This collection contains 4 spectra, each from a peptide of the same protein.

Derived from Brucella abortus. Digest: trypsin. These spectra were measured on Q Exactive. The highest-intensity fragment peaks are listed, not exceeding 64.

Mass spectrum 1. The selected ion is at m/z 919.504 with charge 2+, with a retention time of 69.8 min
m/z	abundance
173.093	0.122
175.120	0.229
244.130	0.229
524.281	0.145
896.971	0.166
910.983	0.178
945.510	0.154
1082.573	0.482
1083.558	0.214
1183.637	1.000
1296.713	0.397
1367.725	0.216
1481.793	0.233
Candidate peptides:
- TAALNALTHNMILALDR	99%
Peak labels: 173.09 [b(2)+], 175.12 [y(1)+], 244.13 [b(3)+], 524.28 [b(6)-H2O+], 910.98 [precursor-NH3++], 945.51 [y(8)+], 1082.57 [y(9)+], 1183.64 [y(10)+], 1296.71 [y(11)+], 1481.79 [y(13)+]

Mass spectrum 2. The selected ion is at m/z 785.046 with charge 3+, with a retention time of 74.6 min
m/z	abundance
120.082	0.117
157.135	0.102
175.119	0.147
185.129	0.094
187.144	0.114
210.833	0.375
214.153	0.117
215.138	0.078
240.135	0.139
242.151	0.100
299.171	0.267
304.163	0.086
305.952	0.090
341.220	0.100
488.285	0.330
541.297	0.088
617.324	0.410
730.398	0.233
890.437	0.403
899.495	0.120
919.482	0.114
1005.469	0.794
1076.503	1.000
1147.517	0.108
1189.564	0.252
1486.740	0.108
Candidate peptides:
- QLVAEC[+57.0215]FSGATLADC[+57.0215]IEALER	99%
Peak labels: 120.08 [imm(F)], 157.14 [int. LA-CO], 175.12 [y(1)+], 185.13 [int. LA], 187.14 [int. TL-CO], 214.15 [a(2)+], 215.14 [int. TL], 242.15 [b(2)+], 304.16 [y(2)+], 341.22 [b(3)+], 488.29 [y(4)+], 541.30 [b(5)+], 617.32 [y(5)+], 730.40 [y(6)+], 890.44 [y(7)+], 1005.47 [y(8)+], 1076.50 [y(9)+], 1147.52 [b(11)-NH3+], 1189.56 [y(10)+]

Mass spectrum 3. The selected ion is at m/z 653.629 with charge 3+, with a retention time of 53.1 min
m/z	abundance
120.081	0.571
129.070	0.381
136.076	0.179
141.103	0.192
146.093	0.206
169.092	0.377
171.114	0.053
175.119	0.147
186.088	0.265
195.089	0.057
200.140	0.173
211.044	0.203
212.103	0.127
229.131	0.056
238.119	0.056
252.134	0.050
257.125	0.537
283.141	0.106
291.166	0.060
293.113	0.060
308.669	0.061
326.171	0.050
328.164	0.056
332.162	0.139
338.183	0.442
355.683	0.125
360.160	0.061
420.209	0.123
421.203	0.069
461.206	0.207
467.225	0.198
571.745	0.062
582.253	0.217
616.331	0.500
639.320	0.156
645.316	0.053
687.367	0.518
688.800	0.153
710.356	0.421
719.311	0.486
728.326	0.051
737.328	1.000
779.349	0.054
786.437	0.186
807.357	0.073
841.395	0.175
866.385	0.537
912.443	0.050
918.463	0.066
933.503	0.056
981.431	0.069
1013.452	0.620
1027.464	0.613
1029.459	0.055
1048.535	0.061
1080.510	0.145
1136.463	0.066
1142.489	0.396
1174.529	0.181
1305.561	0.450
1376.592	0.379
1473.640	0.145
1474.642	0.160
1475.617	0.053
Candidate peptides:
- AGQAGTPAYEFFHDEYR	99%
Peak labels: 120.08 [imm(F)], 136.08 [imm(Y)], 175.12 [y(1)+], 186.09 [int. GQ], 229.13 [a(3)+], 257.13 [b(3)+], 293.11 [int. YE], 328.16 [b(4)+], 332.16 [int. PAY], 338.18 [y(2)+], 360.16 [y(5)++], 461.21 [int. PAYE], 467.23 [y(3)+], 571.75 [y(8)++], 582.25 [y(4)+], 688.80 [y(10)++], 719.31 [y(5)+], 728.33 [y(11)-H2O++], 737.33 [y(11)++], 807.36 [y(13)-H2O++], 866.39 [y(6)+], 1013.45 [y(7)+], 1142.49 [y(8)+], 1305.56 [y(9)+], 1376.59 [y(10)+], 1473.64 [y(11)+], 1474.64 [b(14)-H2O+], 1475.62 [b(14)-NH3+]

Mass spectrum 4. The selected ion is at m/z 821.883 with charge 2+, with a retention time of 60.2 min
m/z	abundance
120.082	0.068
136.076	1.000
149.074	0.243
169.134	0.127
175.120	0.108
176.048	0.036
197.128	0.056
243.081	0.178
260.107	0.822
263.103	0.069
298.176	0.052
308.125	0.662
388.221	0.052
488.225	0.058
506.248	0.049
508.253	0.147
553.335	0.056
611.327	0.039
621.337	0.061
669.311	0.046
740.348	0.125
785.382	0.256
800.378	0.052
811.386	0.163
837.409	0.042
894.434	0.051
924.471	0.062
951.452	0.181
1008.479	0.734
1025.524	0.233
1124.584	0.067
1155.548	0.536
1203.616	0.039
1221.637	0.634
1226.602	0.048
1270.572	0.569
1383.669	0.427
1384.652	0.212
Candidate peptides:
- MQIDFGGGSEIGFER	99%
Peak labels: 120.08 [imm(F)], 175.12 [y(1)+], 243.08 [b(2)-NH3+], 260.11 [b(2)+], 263.10 [int. DF], 508.25 [y(4)+], 621.34 [y(5)+], 837.41 [y(7)+], 894.43 [y(8)+], 951.45 [y(9)+], 1008.48 [y(10)+], 1155.55 [y(11)+], 1270.57 [y(12)+], 1383.67 [y(13)+]
Probable co-eluting peptide: SGYLPVTLAAYEETK [z=2] - 308.13 [b(3)+], 506.25 [y(4)+], 669.31 [y(5)+], 740.35 [y(6)+], 811.39 [y(7)+], 924.47 [y(8)+], 1025.52 [y(9)+], 1124.58 [y(10)+], 1221.64 [y(11)+]

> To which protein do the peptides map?
3-hydroxyisobutyryl-CoA hydrolase (BruAb1_0775, Q57DZ1).

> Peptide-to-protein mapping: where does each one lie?
MQIDFGGGSEIGFER (1-15), TAALNALTHNMILALDR (27-43), AGQAGTPAYEFFHDEYR (78-94), QLVAECFSGATLADCIEALER (226-246).

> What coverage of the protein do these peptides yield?
Of the 349 residues in the protein, the peptides cover 70, or 20%.